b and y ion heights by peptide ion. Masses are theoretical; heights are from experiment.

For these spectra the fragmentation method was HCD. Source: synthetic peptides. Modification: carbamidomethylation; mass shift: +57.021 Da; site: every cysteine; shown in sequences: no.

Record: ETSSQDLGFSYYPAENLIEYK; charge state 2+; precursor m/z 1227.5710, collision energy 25
[1076.56,999] (y9),
[1239.63,537] (y10),
[1489.72,442] (y12),
[1693.81,300] (y14),
[1402.69,225] (y11),
[439.22,219] (y3),
[310.18,170] (y2),
[1636.79,147] (y13),
[552.30,139] (y4),
[761.33,135] (b7),
[648.25,135] (b6),
[779.43,133] (y6),
[965.42,119] (b9),
[1378.58,110] (b12),
[818.35,98] (b8),
[1215.52,69] (b11),
[1921.92,67] (y16),
[1052.45,60] (b10),
[665.39,58] (y5),
[979.51,52] (y8),
[147.11,52] (y1)

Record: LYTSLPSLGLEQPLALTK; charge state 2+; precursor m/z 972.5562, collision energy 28
[1366.79,999] (y13),
[683.90,271] (y13(2+)),
[1069.63,250] (y10),
[642.42,126] (y6),
[578.32,102] (b5),
[277.15,92] (b2),
[378.20,73] (b3),
[899.52,64] (y8),
[465.23,63] (b4),
[1269.74,55] (y12),
[361.24,43] (y3),
[1479.88,40] (y14),
[740.44,40] (y14(2+)),
[248.16,38] (y2),
[1012.60,29] (y9),
[770.48,26] (y7),
[147.11,23] (y1),
[432.28,16] (y4)

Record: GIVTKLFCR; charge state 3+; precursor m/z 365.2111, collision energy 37
[595.30,999] (y4),
[482.22,530] (y3),
[175.12,299] (y1),
[723.40,231] (y5),
[824.44,121] (y6),
[335.15,113] (y2),
[171.11,108] (b2),
[362.20,62] (y5(2+)),
[270.18,38] (b3),
[412.73,19] (y6(2+))

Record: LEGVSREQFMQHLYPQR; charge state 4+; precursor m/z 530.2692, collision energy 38
[563.29,999] (y4),
[676.38,908] (y5),
[400.23,664] (y3),
[813.44,448] (y6),
[175.12,347] (y1),
[243.13,215] (b2),
[407.22,206] (y6(2+)),
[941.50,143] (y7),
[625.98,117] (y15(3+)),
[669.00,75] (y16(3+)),
[860.42,56] (y13(2+)),
[908.45,54] (b15(2+)),
[300.16,45] (b3),
[303.18,44] (y2),
[1072.54,40] (y8),
[721.85,35] (b12(2+)),
[573.95,35] (y13(3+)),
[738.86,30] (y11(2+)),
[519.26,13] (b13(3+)),
[282.15,11] (y4(2+)),
[1219.60,11] (y9),
[200.62,11] (y3(2+)),
[536.77,9] (y8(2+)),
[471.25,8] (y7(2+))

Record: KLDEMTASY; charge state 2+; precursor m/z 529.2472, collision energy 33
[182.08,999] (y1),
[269.11,620] (y2),
[789.38,208] (b7),
[718.34,106] (b6),
[876.41,100] (b8),
[617.30,92] (b5),
[486.26,65] (b4),
[357.21,63] (b3),
[359.68,18] (b6(2+)),
[242.19,17] (b2),
[340.15,16] (y3),
[572.24,15] (y5),
[438.71,12] (b8(2+)),
[441.20,11] (y4),
[395.19,6] (b7(2+)),
[309.15,2] (b5(2+))

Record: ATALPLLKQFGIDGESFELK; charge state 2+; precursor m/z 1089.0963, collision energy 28
[910.99,999] (y16(2+)),
[809.40,381] (y7),
[1094.54,225] (y10),
[1369.66,218] (y12),
[1497.76,205] (y13),
[680.43,194] (b7),
[1241.60,192] (y11),
[567.35,191] (b6),
[357.21,190] (b4),
[924.43,178] (y8),
[967.54,176] (y17(2+)),
[1368.79,164] (b13),
[260.20,158] (y2),
[244.13,151] (b3),
[936.59,149] (b9),
[1083.66,143] (b10),
[623.34,141] (y5),
[1820.98,125] (y16),
[1003.05,101] (y18(2+)),
[1610.84,73] (y14),
[389.24,70] (y3),
[454.27,70] (b5),
[959.50,68] (b18(2+)),
[805.92,60] (y14(2+)),
[1253.76,59] (b12),
[808.53,49] (b8),
[536.31,49] (y4),
[1037.52,39] (y9),
[1554.85,35] (b15),
[147.11,35] (y1),
[749.38,34] (y13(2+)),
[1140.68,33] (b11),
[821.45,25] (b16(2+)),
[1016.04,15] (b19(2+)),
[1918.00,12] (b18),
[752.38,12] (y6),
[777.93,11] (b15(2+)),
[173.09,10] (b2)

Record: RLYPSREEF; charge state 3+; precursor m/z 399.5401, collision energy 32
[166.09,999] (y1),
[270.19,796] (b2),
[433.26,523] (b3),
[667.30,386] (y5),
[764.36,372] (y6),
[516.27,330] (b8(2+)),
[451.75,106] (b7(2+)),
[382.68,94] (y6(2+)),
[387.22,79] (b6(2+)),
[580.27,47] (y4)

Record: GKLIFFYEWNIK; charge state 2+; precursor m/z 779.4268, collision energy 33
[186.12,999] (b2),
[1146.56,846] (y8),
[299.21,680] (b3),
[999.49,476] (y7),
[1259.65,428] (y9),
[412.29,386] (b4),
[560.32,354] (y4),
[852.43,345] (y6),
[374.24,299] (y3),
[1372.73,235] (y10),
[147.11,188] (y1),
[689.36,171] (y5),
[260.20,116] (y2),
[559.36,110] (b5),
[1298.66,73] (b10),
[706.43,69] (b6),
[998.53,43] (b8),
[1184.61,30] (b9),
[1411.74,26] (b11),
[869.49,21] (b7)

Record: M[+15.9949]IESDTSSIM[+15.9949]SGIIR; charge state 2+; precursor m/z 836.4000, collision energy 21
[1411.67,999] (y13),
[1282.63,993] (y12),
[261.13,922] (b2),
[390.17,739] (b3),
[692.38,702] (y6),
[979.52,677] (y9),
[892.49,583] (y8),
[1080.57,541] (y10),
[545.34,399] (y5),
[592.23,381] (b5),
[288.20,376] (y2),
[1195.60,340] (y11),
[805.46,311] (y7),
[693.28,309] (b6),
[175.12,286] (y1),
[477.20,240] (b4),
[458.31,195] (y4),
[780.31,184] (b7),
[1497.68,175] (b14),
[1127.46,156] (b10),
[706.34,155] (y13(2+)),
[1384.60,152] (b13),
[1214.49,96] (b11),
[401.29,92] (y3),
[867.34,84] (b8),
[1271.51,38] (b12),
[1524.76,36] (y14)

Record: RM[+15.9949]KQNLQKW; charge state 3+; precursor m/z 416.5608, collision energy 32
[205.10,999] (y1),
[333.19,909] (y2),
[304.14,551] (b2),
[432.24,481] (b3),
[560.30,420] (b4),
[461.25,310] (y3),
[574.33,238] (y4),
[394.22,232] (b6(2+)),
[688.38,202] (y5),
[674.34,200] (b5),
[280.65,186] (b4(2+)),
[522.29,186] (b8(2+)),
[337.67,183] (b5(2+)),
[458.25,140] (b7(2+)),
[915.48,121] (b7),
[787.42,117] (b6),
[472.77,110] (y7(2+)),
[216.62,70] (b3(2+)),
[344.69,60] (y5(2+))